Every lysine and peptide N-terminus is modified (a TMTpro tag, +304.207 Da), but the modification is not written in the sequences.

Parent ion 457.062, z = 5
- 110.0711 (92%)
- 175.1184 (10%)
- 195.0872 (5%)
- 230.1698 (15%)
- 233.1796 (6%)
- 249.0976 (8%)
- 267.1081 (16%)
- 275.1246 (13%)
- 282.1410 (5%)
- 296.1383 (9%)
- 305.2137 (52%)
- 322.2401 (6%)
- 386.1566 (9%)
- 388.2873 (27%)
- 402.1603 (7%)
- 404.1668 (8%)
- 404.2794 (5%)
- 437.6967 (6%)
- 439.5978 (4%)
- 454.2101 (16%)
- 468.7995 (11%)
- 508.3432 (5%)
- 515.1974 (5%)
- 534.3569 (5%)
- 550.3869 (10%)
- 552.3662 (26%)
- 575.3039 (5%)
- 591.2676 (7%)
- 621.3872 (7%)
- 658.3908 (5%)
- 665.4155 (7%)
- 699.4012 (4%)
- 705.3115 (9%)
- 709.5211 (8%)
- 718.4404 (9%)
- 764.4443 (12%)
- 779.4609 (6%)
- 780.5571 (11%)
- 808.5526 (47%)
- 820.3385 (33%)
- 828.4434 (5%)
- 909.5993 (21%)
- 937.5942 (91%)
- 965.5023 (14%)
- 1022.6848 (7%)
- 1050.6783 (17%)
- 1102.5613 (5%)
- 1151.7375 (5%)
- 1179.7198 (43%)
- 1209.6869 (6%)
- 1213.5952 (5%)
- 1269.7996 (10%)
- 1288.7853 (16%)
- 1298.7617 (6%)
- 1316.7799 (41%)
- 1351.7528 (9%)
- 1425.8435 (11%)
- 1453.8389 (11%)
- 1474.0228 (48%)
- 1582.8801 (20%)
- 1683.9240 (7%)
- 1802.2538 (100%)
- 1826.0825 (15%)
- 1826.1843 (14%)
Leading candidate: KAEIEHHEM[Oxidation]TK
Match confidence: 99%
Elemental formula: C81[13C]21H168N20[15N]6O29S
Calculated mass: 2280.2718 Da
Explained intensity: 58%
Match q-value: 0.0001
Precursor neutral mass: 2280.274 Da
Stretches of unproven order: K1-A2, T10-K11
Ion assignments:
- 110.0711 (92%) (imm(H))
- 175.1184 (10%) (?)
- 195.0872 (5%) (?)
- 230.1698 (15%) (?)
- 233.1796 (6%) (?)
- 249.0976 (8%) (internal-EH-H2O)
- 267.1081 (16%) (internal-EH)
- 275.1246 (13%) (internal-HH)
- 282.1410 (5%) (?)
- 296.1383 (9%) (?)
- 305.2137 (52%) (tag ion)
- 322.2401 (6%) (?)
- 386.1566 (9%) (internal-EHH-H2O)
- 388.2873 (27%) (?)
- 402.1603 (7%) (?)
- 404.1668 (8%) (internal-EHH)
- 404.2794 (5%) (?)
- 437.6967 (6%) (?)
- 439.5978 (4%) (b(6)+++)
- 454.2101 (16%) (?)
- 468.7995 (11%) (?)
- 508.3432 (5%) (?)
- 515.1974 (5%) (?)
- 534.3569 (5%) (y(2)-H2O)
- 550.3869 (10%) (?)
- 552.3662 (26%) (y(2))
- 575.3039 (5%) (?)
- 591.2676 (7%) (?)
- 621.3872 (7%) (?)
- 658.3908 (5%) (?)
- 665.4155 (7%) (?)
- 699.4012 (4%) (y(3))
- 705.3115 (9%) (?)
- 709.5211 (8%) (a(1))
- 718.4404 (9%) (?)
- 764.4443 (12%) (y(4)-CH4SO)
- 779.4609 (6%) (?)
- 780.5571 (11%) (a(2))
- 808.5526 (47%) (b(2))
- 820.3385 (33%) (?)
- 828.4434 (5%) (y(4))
- 909.5993 (21%) (a(3))
- 937.5942 (91%) (b(3))
- 965.5023 (14%) (y(5))
- 1022.6848 (7%) (a(4))
- 1050.6783 (17%) (b(4))
- 1102.5613 (5%) (y(6))
- 1151.7375 (5%) (?)
- 1179.7198 (43%) (b(5))
- 1209.6869 (6%) (?)
- 1213.5952 (5%) (y(7)-H2O)
- 1269.7996 (10%) (?)
- 1288.7853 (16%) (a(6))
- 1298.7617 (6%) (b(6)-H2O)
- 1316.7799 (41%) (b(6))
- 1351.7528 (9%) (?)
- 1425.8435 (11%) (a(7))
- 1453.8389 (11%) (b(7))
- 1474.0228 (48%) (?)
- 1582.8801 (20%) (b(8))
- 1683.9240 (7%) (?)
- 1802.2538 (100%) (?)
- 1826.0825 (15%) (?)
- 1826.1843 (14%) (?)

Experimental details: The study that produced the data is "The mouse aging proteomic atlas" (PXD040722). Organism(s): Mus musculus. Sample conditions: strain: C57BL/6J; genotype: wild type; mixed in run: ages 6, 15, 24 and 30 months. The proteins were cleaved with trypsin. Measured on Orbitrap Fusion Lumos.